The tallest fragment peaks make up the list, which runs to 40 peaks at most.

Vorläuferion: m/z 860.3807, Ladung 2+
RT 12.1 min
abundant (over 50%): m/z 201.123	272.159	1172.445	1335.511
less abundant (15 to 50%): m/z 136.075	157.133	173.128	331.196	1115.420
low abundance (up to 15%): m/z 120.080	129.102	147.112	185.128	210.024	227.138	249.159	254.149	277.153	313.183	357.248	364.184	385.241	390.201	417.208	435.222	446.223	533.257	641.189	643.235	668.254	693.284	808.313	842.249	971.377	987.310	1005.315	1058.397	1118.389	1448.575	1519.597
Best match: SIAIYGGSYDC[Carbamidomethyl]SDPSK [firm]
Elemental formula: C73H110N18O28S
Precursor mass error: +0.6 ppm
Protein match: Extracellular superoxide dismutase [Cu-Zn] 3 (sodC, Q54RQ1)
Species: Dictyostelium discoideum
Assigned peaks: 272.159 -> b3+; 201.123 -> b2+; 1172.445 -> y11+; 1335.511 -> y12+; 173.128 -> a2+; 331.196 -> y3+; 136.075 -> Imm-Y; 157.133 -> internal IA-CO; 1115.420 -> y10+; 385.241 -> b4+; 357.248 -> a4+; 693.284 -> y6+; 808.313 -> y7+; 971.377 -> y8+; 249.159 -> internal IY-CO; 1058.397 -> y9+; 185.128 -> internal IA; 668.254 -> y12++; 1448.575 -> y13+; 129.102 -> y1-H2O+; 533.257 -> y5+; 277.153 -> internal IY; 147.112 -> y1+; 446.223 -> y4+; 313.183 -> y3-H2O+; 254.149 -> b3-H2O+

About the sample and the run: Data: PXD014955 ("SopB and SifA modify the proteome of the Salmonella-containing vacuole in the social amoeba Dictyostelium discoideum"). Species in the dataset: Dictyostelium discoideum and Salmonella enterica subsp. enterica serovar Typhimurium str. 14028S. Proteolysis was carried out with trypsin. How were the spectra acquired? On Q Exactive, using HCD.